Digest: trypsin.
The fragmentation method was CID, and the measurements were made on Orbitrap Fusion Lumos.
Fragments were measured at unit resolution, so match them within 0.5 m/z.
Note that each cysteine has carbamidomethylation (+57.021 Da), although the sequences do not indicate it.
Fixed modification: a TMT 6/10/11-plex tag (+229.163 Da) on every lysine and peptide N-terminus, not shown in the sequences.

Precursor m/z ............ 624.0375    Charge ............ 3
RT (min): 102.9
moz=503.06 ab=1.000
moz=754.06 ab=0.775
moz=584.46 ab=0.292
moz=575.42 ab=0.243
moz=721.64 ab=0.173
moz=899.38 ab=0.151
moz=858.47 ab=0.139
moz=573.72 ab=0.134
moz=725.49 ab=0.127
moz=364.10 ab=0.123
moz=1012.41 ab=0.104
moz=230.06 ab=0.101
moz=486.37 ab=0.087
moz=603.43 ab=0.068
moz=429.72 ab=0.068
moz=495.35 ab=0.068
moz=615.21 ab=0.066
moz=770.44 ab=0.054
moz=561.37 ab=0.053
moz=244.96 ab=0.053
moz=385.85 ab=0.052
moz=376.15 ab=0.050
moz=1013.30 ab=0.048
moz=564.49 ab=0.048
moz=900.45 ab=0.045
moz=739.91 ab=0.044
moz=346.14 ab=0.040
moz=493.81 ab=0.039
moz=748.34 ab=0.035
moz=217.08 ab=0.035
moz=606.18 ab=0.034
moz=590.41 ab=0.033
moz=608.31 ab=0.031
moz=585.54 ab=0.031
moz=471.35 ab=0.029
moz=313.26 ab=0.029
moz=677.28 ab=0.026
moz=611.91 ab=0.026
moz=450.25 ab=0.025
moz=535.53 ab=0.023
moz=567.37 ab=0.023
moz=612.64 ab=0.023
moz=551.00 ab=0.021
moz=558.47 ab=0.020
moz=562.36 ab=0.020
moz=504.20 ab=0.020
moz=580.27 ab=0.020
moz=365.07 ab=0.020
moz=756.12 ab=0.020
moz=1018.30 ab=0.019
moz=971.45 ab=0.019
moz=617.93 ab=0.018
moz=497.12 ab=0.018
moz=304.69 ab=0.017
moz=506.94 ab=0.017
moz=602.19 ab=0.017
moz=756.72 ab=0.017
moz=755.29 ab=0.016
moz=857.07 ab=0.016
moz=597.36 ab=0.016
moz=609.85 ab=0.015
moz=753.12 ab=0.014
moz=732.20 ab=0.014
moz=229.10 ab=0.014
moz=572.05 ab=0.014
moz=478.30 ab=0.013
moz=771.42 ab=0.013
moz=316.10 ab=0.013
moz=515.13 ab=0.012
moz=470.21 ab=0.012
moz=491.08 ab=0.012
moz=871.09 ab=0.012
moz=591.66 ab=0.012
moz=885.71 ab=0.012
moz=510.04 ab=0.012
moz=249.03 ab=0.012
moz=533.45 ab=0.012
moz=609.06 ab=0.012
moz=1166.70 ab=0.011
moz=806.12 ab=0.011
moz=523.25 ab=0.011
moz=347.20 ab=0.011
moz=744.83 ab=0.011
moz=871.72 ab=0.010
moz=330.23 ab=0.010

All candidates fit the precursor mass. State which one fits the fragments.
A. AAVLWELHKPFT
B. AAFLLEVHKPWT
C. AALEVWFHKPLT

A, which is AAVLWELHKPFT. b and y ion matches: 14 for A, 0 for B and 5 for C.

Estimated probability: 0.99
Marked peaks:
346.14,y3-18
364.10,y3
365.07,y3+i
450.25,b6^2
471.35,b3
486.37,y6^2
503.06,b9^3
551.00,y7^2
575.42,b8^2
584.46,b4
585.54,b4+i
721.64,y4
754.06,b9^2
770.44,b5
771.42,b5+i
858.47,y5
899.38,b6
900.45,b6+i
1012.41,b7
1013.30,b7+i